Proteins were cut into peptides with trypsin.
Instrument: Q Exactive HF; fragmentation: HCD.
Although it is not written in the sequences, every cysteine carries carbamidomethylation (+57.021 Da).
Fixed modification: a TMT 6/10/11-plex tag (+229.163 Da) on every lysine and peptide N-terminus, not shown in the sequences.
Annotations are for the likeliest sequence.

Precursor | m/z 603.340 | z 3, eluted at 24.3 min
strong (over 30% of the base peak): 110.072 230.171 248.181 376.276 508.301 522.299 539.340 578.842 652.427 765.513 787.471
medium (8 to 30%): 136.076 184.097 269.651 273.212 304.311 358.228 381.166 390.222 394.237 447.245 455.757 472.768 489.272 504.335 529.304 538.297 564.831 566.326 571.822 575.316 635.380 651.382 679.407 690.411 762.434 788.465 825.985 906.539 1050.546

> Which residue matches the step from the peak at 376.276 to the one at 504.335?
Taking the difference yields 128.059, in agreement with glutamine (Q), residue mass 128.059.

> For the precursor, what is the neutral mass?
Taking the proton mass 1.00728 off the m/z and then multiplying by 3 gives 1806.998 Da.

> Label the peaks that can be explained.
376.276	y1
504.335	y2
690.411	y3
787.471	y4
394.237	y4++
538.297	b3
269.651	b3++
651.382	b4
390.222	b5++
447.245	b6++
110.072	imm. H
230.171	whole tag

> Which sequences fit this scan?
NHGLQNQPWQK, 99%

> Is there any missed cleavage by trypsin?
No missed sites.